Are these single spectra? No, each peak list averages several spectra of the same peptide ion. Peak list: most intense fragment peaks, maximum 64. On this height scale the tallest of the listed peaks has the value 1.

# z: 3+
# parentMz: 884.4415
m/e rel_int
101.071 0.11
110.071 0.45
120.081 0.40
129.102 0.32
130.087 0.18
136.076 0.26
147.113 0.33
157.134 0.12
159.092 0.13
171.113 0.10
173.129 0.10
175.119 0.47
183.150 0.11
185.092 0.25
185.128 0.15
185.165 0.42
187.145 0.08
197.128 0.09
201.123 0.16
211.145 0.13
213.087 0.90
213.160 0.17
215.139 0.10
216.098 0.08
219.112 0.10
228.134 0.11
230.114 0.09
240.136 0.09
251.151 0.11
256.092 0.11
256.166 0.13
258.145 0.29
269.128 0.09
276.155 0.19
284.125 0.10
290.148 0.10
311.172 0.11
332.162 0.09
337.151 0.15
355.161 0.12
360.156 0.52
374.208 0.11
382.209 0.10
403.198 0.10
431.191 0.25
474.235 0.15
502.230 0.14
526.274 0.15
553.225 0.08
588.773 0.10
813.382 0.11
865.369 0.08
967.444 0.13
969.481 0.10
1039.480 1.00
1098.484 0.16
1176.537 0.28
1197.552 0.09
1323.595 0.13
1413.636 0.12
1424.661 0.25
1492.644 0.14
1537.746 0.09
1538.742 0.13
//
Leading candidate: IVPDF[Deamidated]AAAGASIITFHPEASEHVDR (confidence 90%)
Elemental formula: C119H179N31O38; Calculated mass: 2650.3027 Da; Share of listed intensity explained: 36%; Bond coverage: 10 of 24; Organism: Escherichia coli
Fragment ions: [(110.071, "Imm-H"), (120.081, "Imm-F"), (175.119, "y1"), (185.165, "a2"), (213.160, "b2"), (216.098, "int. GAS"), (290.148, "y2"), (526.274, "y4"), (588.773, "y10^2"), (813.382, "y7"), (1039.480, "y9"), (1176.537, "y10"), (1323.595, "y11"), (1424.661, "y12"), (1537.746, "y13"), (1538.742, "y13 isotope")]

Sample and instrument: The sample derives from Escherichia coli. The fragmentation method was HCD.